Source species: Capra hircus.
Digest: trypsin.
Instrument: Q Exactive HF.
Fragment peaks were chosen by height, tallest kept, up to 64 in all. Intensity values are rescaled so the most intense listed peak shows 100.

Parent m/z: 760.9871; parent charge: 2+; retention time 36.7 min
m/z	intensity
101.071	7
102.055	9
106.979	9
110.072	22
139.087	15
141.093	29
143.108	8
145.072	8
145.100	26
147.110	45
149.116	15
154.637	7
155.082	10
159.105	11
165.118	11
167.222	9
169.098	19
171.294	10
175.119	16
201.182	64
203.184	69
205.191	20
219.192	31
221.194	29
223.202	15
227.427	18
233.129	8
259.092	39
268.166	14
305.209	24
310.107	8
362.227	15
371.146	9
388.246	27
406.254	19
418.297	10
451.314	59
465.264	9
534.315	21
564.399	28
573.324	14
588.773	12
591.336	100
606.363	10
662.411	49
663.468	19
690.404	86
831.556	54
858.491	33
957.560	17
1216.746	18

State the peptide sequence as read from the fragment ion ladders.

The uncharged mass of the precursor at m/z 760.9871 (2+) is 1519.960 Da.

For the y series, read from the C-terminus and start from water plus a proton (19.018):
y1 451.314: +432.296 = K(+304.21)
y2 564.399: +113.085 = L/I
y3 663.468: +99.069 = V
y5 831.556: +168.088 = a gap (could be A + P, in either order)
Final y -> MH+: 689.41 = a gap, left open

Starting from a proton (1.007), the b series reads from the N-terminus:
b1 406.254: +405.247 = T with the terminal +304.21
b2 534.315: +128.061 = Q
b3 591.336: +57.021 = G
b4 690.404: +99.068 = V
b6 858.491: +168.087 = a gap (could be A + P, in either order)
b7 957.560: +99.069 = V
MH+ less water exceeds the last b ion by 545.40, corresponding to a gap (could be K(+304.21) + L/I, in either order)

Putting the steps together: [iTRAQ8plex]-TQGV[168.087]VLK[iTRAQ8plex]. This is not a full sequence. L stands for leucine or isoleucine, which have the same mass.

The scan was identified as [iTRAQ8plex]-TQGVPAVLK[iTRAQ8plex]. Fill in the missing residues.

The gap of 168.087 is PA, calculated 168.090.
Calculated mass 1519.955 Da; observed 1519.960 Da.

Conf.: near certain
Peak assignments: 101.071 imm(Q); 268.166 int. VPA; 305.209 intact tag; 406.254 b1; 451.314 y1; 534.315 b2; 564.399 y2; 573.324 b3-H2O; 591.336 b3; 662.411 a4; 663.468 y3; 690.404 b4; 831.556 y5; 858.491 b6; 957.560 b7